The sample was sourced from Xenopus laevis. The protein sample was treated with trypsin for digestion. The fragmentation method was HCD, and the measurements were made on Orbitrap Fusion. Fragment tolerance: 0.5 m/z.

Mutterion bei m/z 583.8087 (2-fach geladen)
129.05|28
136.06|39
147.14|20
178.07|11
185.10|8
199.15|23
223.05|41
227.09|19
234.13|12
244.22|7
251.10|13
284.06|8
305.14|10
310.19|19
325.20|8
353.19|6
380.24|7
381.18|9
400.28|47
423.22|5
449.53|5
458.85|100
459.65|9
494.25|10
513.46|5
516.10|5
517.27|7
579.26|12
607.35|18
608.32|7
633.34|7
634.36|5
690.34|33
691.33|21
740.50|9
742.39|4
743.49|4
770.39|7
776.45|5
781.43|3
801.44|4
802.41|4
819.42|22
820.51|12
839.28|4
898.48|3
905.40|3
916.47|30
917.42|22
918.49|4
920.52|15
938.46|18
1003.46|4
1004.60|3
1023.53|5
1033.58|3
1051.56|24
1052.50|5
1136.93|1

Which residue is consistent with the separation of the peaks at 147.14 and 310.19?
The step is 163.05; tyrosine (Y) has residue mass 163.06 and matches it.

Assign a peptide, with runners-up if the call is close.
YSPEGPLIYK
Match confidence: 99%
Not ruled out: none found

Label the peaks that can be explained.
[(458.85, "y8++"), (223.05, "a2+"), (690.34, "y6+"), (916.47, "y8+"), (129.05, "y1-H2O+"), (819.42, "y7+"), (917.42, "y8+ 13C"), (147.14, "y1+"), (310.19, "y2+"), (251.10, "b2+"), (820.51, "y7+ 13C"), (633.34, "y5+"), (423.22, "y3+"), (516.10, "b5-H2O+"), (802.41, "y7-NH3+"), (801.44, "y7-H2O+"), (898.48, "y8-H2O+")]

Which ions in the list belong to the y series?
y1, y2, y3, y5, y6, y7 and y8.

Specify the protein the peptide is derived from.
ATP-binding cassette sub-family F member 2 (abcf2.S, A0A8J0SYL0), residues 400 to 409 (shared; other genes: 2).

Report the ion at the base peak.
At m/z 458.85: y8++, corresponding to the last 8 residues (PEGPLIYK), charge 2+.